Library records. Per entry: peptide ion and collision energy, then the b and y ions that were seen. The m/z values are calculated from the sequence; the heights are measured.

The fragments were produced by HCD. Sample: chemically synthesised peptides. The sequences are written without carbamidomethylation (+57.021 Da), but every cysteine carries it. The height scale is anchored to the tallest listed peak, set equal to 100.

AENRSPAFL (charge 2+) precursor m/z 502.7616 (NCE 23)
- 132.102=28.7 "y1"
- 201.087=9.8 "b2"
- 279.170=59.4 "y2"
- 279.635=0.5 "b5²⁺"
- 315.130=0.6 "b3"
- 328.162=2.4 "b6²⁺"
- 363.680=13.0 "b7²⁺"
- 402.722=0.2 "y7²⁺"
- 437.214=61.2 "b8²⁺"
- 447.260=7.6 "y4"
- 467.243=1.3 "y8²⁺"
- 471.231=4.4 "b4"
- 534.292=2.3 "y5"
- 558.263=10.5 "b5"
- 655.316=2.3 "b6"
- 690.393=1.5 "y6"
- 726.353=100.0 "b7"
- 804.436=13.6 "y7"
- 873.421=50.2 "b8"
- 933.479=0.5 "y8"

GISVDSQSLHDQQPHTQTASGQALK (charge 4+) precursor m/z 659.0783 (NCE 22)
- 147.113=0.8 "y1"
- 171.113=16.1 "b2"
- 258.145=5.1 "b3"
- 357.213=0.8 "b4"
- 559.272=0.6 "b6"
- 619.828=1.0 "y12²⁺"
- 649.661=1.2 "y18³⁺"
- 653.977=3.1 "b18³⁺"
- 692.347=1.3 "y19³⁺"
- 721.358=6.9 "y20³⁺"
- 759.700=38.0 "y21³⁺"
- 792.723=14.7 "y22³⁺"
- 815.384=0.8 "b15²⁺"
- 821.733=100.0 "y23³⁺"
- 873.930=1.1 "y16²⁺"

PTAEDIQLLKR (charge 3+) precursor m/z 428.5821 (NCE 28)
- 175.119=16.4 "y1"
- 199.108=18.3 "b2"
- 208.653=2.7 "y3²⁺"
- 265.195=4.9 "y4²⁺"
- 270.145=2.7 "b3"
- 303.214=14.9 "y2"
- 329.224=6.9 "y5²⁺"
- 385.766=27.2 "y6²⁺"
- 399.187=5.2 "b4"
- 416.298=33.9 "y3"
- 443.279=12.7 "y7²⁺"
- 507.801=26.5 "y8²⁺"
- 514.214=52.8 "b5"
- 529.382=54.8 "y4"
- 543.319=78.7 "y9²⁺"
- 593.843=100.0 "y10²⁺"
- 627.298=15.3 "b6"
- 657.441=30.4 "y5"
- 755.357=6.3 "b7"
- 770.525=8.1 "y6"
- 885.552=15.0 "y7"
- 1014.594=10.2 "y8"
- 1085.631=1.3 "y9"

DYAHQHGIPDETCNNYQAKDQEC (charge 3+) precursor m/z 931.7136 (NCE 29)
- 179.048=44.8 "y1"
- 308.091=7.0 "y2"
- 405.170=15.3 "b7²⁺"
- 461.712=8.3 "b8²⁺"
- 487.194=8.2 "b4"
- 567.752=4.4 "b10²⁺"
- 615.252=13.5 "b5"
- 632.273=6.4 "b11²⁺"
- 679.272=22.6 "y5"
- 750.309=22.5 "y6"
- 752.311=11.4 "b6"
- 809.333=28.2 "b7"
- 819.834=9.7 "b14²⁺"
- 876.855=13.5 "b15²⁺"
- 878.367=21.0 "y7"
- 922.417=100.0 "b8"
- 936.362=20.5 "y15²⁺"
- 958.387=8.5 "b16²⁺"
- 1022.416=10.0 "b17²⁺"
- 1041.431=14.7 "y8"
- 1134.496=8.1 "b10"
- 1263.539=7.4 "b11"
- 1269.516=7.2 "y10"
- 1308.046=7.8 "b22²⁺"
- 1364.587=6.2 "b12"

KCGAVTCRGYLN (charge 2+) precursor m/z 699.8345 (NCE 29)
- 133.061=21.2 "y1"
- 246.145=9.4 "y2"
- 289.133=39.2 "b2"
- 417.191=9.0 "b4"
- 467.223=5.6 "b8²⁺"
- 516.260=19.7 "b5"
- 555.772=6.1 "y10²⁺"
- 577.266=39.4 "b10²⁺"
- 633.808=83.3 "b11²⁺"
- 635.787=14.1 "y11²⁺"
- 782.361=19.7 "y6"
- 883.409=59.3 "y7"
- 982.477=31.4 "y8"
- 990.461=7.3 "b9"
- 1053.515=9.1 "y9"
- 1110.536=100.0 "y10"
- 1153.524=6.0 "b10"
- 1270.567=96.0 "y11"

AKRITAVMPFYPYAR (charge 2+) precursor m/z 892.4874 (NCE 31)
- 175.119=100.0 "y1"
- 356.240=72.5 "b3"
- 506.272=30.6 "y4"
- 639.855=18.8 "b11²⁺"
- 792.921=43.8 "y13²⁺"
- 913.457=90.9 "y7"
- 1044.497=64.7 "y8"
- 1115.639=38.6 "b10"
- 1143.566=42.8 "y9"
- 1214.603=34.4 "y10"
- 1278.703=60.8 "b11"
- 1315.650=62.1 "y11"
- 1428.734=71.5 "y12"
- 1609.856=31.3 "b14"